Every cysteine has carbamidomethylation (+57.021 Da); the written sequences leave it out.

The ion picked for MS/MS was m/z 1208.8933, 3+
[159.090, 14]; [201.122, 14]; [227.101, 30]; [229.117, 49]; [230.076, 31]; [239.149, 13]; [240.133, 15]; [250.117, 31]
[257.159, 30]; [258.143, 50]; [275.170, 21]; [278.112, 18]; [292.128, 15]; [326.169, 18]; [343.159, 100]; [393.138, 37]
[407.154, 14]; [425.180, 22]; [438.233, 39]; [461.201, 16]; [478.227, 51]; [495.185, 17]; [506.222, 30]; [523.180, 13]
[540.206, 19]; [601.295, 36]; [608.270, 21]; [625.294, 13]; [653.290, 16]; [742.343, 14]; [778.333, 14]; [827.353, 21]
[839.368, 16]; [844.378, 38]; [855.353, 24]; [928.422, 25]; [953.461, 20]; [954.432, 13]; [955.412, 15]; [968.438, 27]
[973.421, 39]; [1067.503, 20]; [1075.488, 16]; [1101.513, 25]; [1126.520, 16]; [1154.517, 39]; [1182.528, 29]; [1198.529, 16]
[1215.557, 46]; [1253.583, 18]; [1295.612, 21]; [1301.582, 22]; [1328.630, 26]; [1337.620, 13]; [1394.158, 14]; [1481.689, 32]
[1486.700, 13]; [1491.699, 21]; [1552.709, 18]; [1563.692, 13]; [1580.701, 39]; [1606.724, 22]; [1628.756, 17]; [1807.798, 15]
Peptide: IDNYFWLNDRENPEVIDYLNKENEYYQK (0.99)
Formula: C165H234N40O53
Precursor error: -7.3 ppm
Cleavages seen: 17 of 27
Protein match: Proline-specific endopeptidase (Fjoh_2556, A5FGU1)
Peak identities:
[159.090, 14] = imm W; [201.122, 14] = a2; [227.101, 30] = int PE; [229.117, 49] = b2; [230.076, 31] = int DN; [239.149, 13] = unassigned; [240.133, 15] = unassigned; [250.117, 31] = int NY-CO
[257.159, 30] = y2-H2O; [258.143, 50] = y2-NH3; [275.170, 21] = y2; [278.112, 18] = int NY; [292.128, 15] = int YQ; [326.169, 18] = int PEV; [343.159, 100] = b3; [393.138, 37] = int DNY
[407.154, 14] = int NEY; [425.180, 22] = int NYF; [438.233, 39] = y3; [461.201, 16] = unassigned; [478.227, 51] = a4; [495.185, 17] = unassigned; [506.222, 30] = b4; [523.180, 13] = unassigned
[540.206, 19] = int DNYF; [601.295, 36] = y4; [608.270, 21] = unassigned; [625.294, 13] = a5; [653.290, 16] = b5; [742.343, 14] = unassigned; [778.333, 14] = unassigned; [827.353, 21] = y6-NH3
[839.368, 16] = b6; [844.378, 38] = y6; [855.353, 24] = unassigned; [928.422, 25] = unassigned; [953.461, 20] = unassigned; [954.432, 13] = unassigned; [955.412, 15] = y7-H2O; [968.438, 27] = unassigned
[973.421, 39] = y7; [1067.503, 20] = unassigned; [1075.488, 16] = unassigned; [1101.513, 25] = y8; [1126.520, 16] = unassigned; [1154.517, 39] = unassigned; [1182.528, 29] = unassigned; [1198.529, 16] = y9-NH3
[1215.557, 46] = y9; [1253.583, 18] = b20-H2O(2+); [1295.612, 21] = unassigned; [1301.582, 22] = unassigned; [1328.630, 26] = y10; [1337.620, 13] = b10; [1394.158, 14] = unassigned; [1481.689, 32] = unassigned
[1486.700, 13] = y23(2+); [1491.699, 21] = y11; [1552.709, 18] = a12; [1563.692, 13] = unassigned; [1580.701, 39] = b12; [1606.724, 22] = y12; [1628.756, 17] = unassigned; [1807.798, 15] = unassigned

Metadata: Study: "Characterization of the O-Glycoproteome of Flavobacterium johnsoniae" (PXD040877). Organism(s): Flavobacterium johnsoniae UW101. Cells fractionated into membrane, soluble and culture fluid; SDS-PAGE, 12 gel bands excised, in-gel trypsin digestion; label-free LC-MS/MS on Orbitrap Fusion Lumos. Sample conditions: strain: UW101; material: soluble fraction; extract: SDS-PAGE gel bands, trypsin digest. The protease used was trypsin. Mass spectrometer: Orbitrap Fusion Lumos.